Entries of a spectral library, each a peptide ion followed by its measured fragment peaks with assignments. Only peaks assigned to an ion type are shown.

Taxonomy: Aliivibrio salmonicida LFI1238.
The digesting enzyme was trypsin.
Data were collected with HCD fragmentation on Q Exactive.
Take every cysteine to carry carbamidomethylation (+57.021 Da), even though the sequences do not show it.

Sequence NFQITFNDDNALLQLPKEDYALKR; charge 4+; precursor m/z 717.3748
197.128 15.8 int IT-H2O
199.180 13.9 int LL-CO
200.139 4.7 y3-NH3++
214.155 20.9 int QI-CO
215.139 5.6 int IT
221.128 48.8 int TF-CO
226.155 9.7 int PK
227.175 6.8 int LL
230.077 12.8 int ND
234.123 63.4 a2+
242.150 33.1 int QI
245.092 8.3 b2-NH3+
249.123 10.4 int TF
262.118 32.1 b2+
276.134 12.3 int FQ
299.171 7.7 int NAL
301.114 6.1 int DNA
303.214 3.7 y2+
325.703 4.0 y5++
339.202 13.7 int QLP
345.104 7.9 int NDD
355.233 14.7 int LLQ
372.167 7.0 b3-H2O+
373.150 13.8 b3-NH3+
377.145 3.9 int FND
390.177 69.6 b3+
416.140 6.2 int DDNA
416.297 5.1 y3+
470.225 4.1 int PKED
478.193 3.6 int TFND
487.335 7.5 y4+
503.261 11.9 b4+
511.785 6.8 y8++
560.313 37.7 y9++
586.298 5.1 b5-H2O+
587.279 3.7 b5-NH3+
604.307 4.9 b5+
616.854 17.7 y10++
650.398 28.5 y5+
671.876 6.4 y11-H2O++
672.373 15.5 y11-NH3++
680.881 8.9 y11++
737.424 29.6 y12++
765.424 10.7 y6+
793.966 27.4 y13++
829.484 14.3 y14++
886.507 11.6 y15++
894.467 14.9 y7+
944.021 9.8 y16++
1001.531 10.5 y17++
1022.564 7.9 y8+
1050.046 8.2 y18-NH3++
1058.555 19.1 y18++
1119.616 100.0 y9+
1132.090 4.8 y19++
1182.614 4.3 y20++
1232.700 21.9 y10+
1343.741 7.8 y11-NH3+
1360.758 10.9 y11+
1361.763 11.0 y11+ 13C
1473.843 11.0 y12+
Certainty: very strong, 99%

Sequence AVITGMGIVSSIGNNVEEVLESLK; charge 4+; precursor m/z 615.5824
169.097 6.4 int VS-H2O
171.113 40.8 b2+
172.072 8.8 int GN
173.128 16.9 int SI-CO
183.113 6.3 int SI-H2O
185.165 9.2 int VI-CO
187.108 6.6 int VS
187.144 21.3 int IT-CO
197.128 7.0 int IT-H2O
201.123 14.1 int SI
213.160 9.7 int VI
215.139 23.2 int IT
229.093 6.8 int NN
229.118 11.7 int VE
241.082 6.9 int EE-H2O
243.134 11.2 int LE
246.091 4.4 int GMG
254.150 8.8 int ITG-H2O
259.092 13.4 int EE
260.197 9.3 y2+
272.160 4.9 int ITG
284.197 13.7 b3+
286.114 11.8 int GNN
312.155 17.0 int LES-H2O
324.192 5.2 int EVL-H2O
330.165 10.2 int LES
340.151 6.6 int VEE-H2O
342.202 7.9 int EVL
347.138 6.4 int TGMG
347.229 47.2 y3+
358.160 11.6 int VEE
359.175 4.4 int GMGI
385.183 8.4 int GNNV
385.245 11.6 b4+
442.265 6.2 b5+
458.262 11.0 y4-H2O+
476.271 34.1 y4+
555.296 4.9 b6-H2O+
573.306 16.1 b6+
589.355 45.3 y5+
602.334 5.7 a7+
612.317 15.0 b7-H2O+
630.327 30.8 b7+
688.424 28.6 y6+
715.417 5.1 a8+
725.401 7.7 b8-H2O+
743.407 21.2 b8+
799.456 6.3 y7-H2O+
817.466 45.9 y7+
928.497 15.5 y8-H2O+
946.509 100.0 y8+
1045.575 11.7 y9+
1159.620 6.4 y10+
1273.663 4.6 y11+
1313.660 6.0 y12-NH3+
1330.687 12.8 y12+
Certainty: very strong, 99%

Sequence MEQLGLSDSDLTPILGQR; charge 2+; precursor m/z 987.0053
143.118 3.9 int LG-CO
171.113 5.4 int LG
175.119 17.3 y1+
183.149 4.2 int PI-CO
186.087 13.4 int GQ
201.123 3.5 int LS
211.144 5.0 int PI
214.155 10.0 int QL-CO
233.095 18.2 a2+
240.098 13.6 int EQ-H2O
242.150 10.8 int QL
258.108 16.6 int EQ
261.090 38.1 b2+
284.197 7.0 int LGL
299.171 10.0 int QLG
303.177 5.1 y2+
343.173 3.2 y3-NH3+
353.182 8.5 int EQL-H2O
360.199 40.5 y3+
361.154 5.3 a3+
371.139 4.4 b3-H2O+
371.193 3.7 int EQL
389.148 72.6 b3+
405.124 3.5 int SDSD
428.214 5.5 int EQLG
456.256 4.9 y4-NH3+
473.283 25.2 y4+
474.238 4.3 a4+
502.233 8.8 b4+
541.245 2.8 b5-H2O+
541.298 3.4 y10-H2O++
559.254 10.5 b5+
586.367 2.8 y5+
644.345 3.3 a6+
666.393 8.6 y6-NH3+
672.338 6.0 b6+
683.419 100.0 y6+
784.467 28.5 y7+
847.955 5.1 y16-H2O++
897.551 36.2 y8+
1012.579 12.8 y9+
1099.610 37.5 y10+
1214.637 30.4 y11+
1283.660 5.4 y12-H2O+
1301.670 82.9 y12+
1414.755 20.4 y13+
1453.767 4.6 y14-H2O+
1454.767 5.7 y14-H2O+ 13C
1471.775 57.3 y14+
1584.859 14.5 y15+
Certainty: very strong, 99%

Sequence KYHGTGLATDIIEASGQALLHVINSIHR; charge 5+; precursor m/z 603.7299
215.139 13.0 int IE-CO
217.082 9.6 int TD
228.134 4.2 int IN
229.118 8.2 int DI
237.135 5.2 int HV
243.134 14.9 int IE
251.150 6.8 int LH
257.124 8.1 int GQA
270.108 8.9 int ATD-H2O
273.119 9.2 int SGQ
288.119 6.1 int ATD
312.155 6.6 int TDI-H2O
312.178 12.4 y2+
330.166 5.8 int TDI
344.157 11.5 int ASGQ
350.219 4.0 int LHV
379.203 8.9 b7++
401.203 4.4 int LATD
414.721 13.7 b8++
425.263 4.4 y3+
429.224 7.0 b3+
435.272 8.5 int ALLH
456.240 4.7 b9-H2O++
465.246 6.5 b9++
488.278 24.4 y8++
512.295 8.1 y4+
513.754 22.2 b10-H2O++
522.759 100.0 b10++
544.820 10.4 y9++
570.294 10.3 b11-H2O++
579.301 55.4 b11++
601.362 9.2 y10++
626.338 24.0 y5+
635.843 16.2 b12++
636.883 20.2 y11++
644.318 5.4 b6+
691.909 4.0 y12-H2O++
692.401 9.3 y12-NH3++
700.365 10.5 b13++
721.411 3.9 y6-H2O+
729.420 26.8 y13++
739.421 42.4 y6+
757.400 9.8 b7+
764.426 6.6 y14-NH3++
772.936 27.3 y14++
773.438 33.8 y14++ 13C
799.946 4.2 y15-NH3++
800.451 4.6 y15-NH3++ 13C
808.456 37.3 y15++
828.432 9.7 b8+
838.489 35.1 y7+
863.970 12.7 y16-H2O++
872.977 24.2 y16++
929.519 5.8 y17++
975.548 49.1 y8+
1044.511 35.5 b10+
1088.633 22.6 y9+
1157.596 19.2 b11+
1201.717 8.5 y10+
1272.756 5.2 y11+
Certainty: very strong, 99%